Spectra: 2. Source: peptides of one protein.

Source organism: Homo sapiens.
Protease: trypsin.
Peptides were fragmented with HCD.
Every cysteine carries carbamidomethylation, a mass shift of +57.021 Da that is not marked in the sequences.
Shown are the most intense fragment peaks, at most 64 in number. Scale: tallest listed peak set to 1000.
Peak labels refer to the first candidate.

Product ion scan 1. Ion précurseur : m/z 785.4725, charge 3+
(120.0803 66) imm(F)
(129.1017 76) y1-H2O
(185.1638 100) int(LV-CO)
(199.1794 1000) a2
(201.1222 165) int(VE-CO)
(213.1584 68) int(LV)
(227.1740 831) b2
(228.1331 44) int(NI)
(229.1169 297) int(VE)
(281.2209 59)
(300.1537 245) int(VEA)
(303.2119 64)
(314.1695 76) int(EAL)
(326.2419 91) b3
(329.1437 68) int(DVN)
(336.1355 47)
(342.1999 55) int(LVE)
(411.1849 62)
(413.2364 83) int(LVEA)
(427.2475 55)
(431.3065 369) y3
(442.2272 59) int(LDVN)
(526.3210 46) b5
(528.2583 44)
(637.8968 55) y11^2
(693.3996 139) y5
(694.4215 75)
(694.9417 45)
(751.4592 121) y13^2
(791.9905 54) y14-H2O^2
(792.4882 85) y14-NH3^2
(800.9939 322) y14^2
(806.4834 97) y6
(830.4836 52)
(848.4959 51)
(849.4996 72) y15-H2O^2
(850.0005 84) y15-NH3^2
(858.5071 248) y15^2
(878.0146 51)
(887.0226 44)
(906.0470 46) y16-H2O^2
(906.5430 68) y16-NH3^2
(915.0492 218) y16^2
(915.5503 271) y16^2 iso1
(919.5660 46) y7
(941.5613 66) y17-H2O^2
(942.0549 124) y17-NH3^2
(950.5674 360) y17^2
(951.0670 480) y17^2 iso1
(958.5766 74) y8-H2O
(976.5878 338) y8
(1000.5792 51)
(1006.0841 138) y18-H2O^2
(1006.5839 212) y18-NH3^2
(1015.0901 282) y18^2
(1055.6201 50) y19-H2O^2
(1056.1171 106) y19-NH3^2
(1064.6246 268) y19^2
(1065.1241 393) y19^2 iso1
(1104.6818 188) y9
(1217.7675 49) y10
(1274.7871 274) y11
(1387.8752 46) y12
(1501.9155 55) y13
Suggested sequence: LLVEALDVNIGIKGLIFDRKK - 99%

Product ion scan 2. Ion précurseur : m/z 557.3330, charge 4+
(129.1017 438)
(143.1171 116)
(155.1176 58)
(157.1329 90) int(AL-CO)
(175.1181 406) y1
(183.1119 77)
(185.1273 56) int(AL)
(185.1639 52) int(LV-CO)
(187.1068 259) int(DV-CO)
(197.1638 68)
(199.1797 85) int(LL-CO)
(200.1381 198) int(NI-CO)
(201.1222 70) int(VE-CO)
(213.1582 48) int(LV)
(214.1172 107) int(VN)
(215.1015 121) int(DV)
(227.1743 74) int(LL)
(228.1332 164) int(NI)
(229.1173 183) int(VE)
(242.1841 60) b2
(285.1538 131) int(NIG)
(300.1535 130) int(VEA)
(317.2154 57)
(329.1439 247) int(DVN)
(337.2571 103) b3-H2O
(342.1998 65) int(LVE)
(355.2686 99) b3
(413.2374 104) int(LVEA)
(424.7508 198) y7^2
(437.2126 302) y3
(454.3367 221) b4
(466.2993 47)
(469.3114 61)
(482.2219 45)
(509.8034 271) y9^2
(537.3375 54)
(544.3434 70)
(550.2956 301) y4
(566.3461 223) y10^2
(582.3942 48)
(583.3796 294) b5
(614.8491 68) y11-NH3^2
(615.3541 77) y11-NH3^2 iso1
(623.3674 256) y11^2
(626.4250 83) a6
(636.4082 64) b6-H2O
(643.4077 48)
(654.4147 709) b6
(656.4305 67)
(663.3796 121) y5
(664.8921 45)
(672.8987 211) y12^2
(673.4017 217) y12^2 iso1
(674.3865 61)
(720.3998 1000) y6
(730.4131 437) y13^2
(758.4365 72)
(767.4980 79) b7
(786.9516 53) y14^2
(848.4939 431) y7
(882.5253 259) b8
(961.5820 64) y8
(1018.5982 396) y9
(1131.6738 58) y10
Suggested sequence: KLLVEALDVNIGIKGLIFDR - 99%

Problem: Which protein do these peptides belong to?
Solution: Gamma-butyrobetaine dioxygenase (BBOX1, O75936).

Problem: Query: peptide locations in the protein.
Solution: KLLVEALDVNIGIKGLIFDR (52-71), LLVEALDVNIGIKGLIFDRKK (53-73).

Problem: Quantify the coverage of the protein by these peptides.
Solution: 22 of 387 residues covered (6%).